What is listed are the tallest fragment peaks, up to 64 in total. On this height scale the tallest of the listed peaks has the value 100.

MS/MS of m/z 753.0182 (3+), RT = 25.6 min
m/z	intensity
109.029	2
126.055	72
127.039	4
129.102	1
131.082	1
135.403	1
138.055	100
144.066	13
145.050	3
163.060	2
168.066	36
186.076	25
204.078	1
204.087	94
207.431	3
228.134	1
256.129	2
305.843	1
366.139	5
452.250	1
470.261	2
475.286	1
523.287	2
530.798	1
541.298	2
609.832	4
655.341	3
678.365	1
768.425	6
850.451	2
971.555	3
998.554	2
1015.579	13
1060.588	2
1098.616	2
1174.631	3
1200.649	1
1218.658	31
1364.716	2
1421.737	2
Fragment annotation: none made
Peptide candidates: unidentified

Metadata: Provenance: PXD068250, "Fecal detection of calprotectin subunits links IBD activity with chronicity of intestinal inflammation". organism=Homo sapiens. Protease used: trypsin. MS/MS on Orbitrap Eclipse, fragmentation by HCD.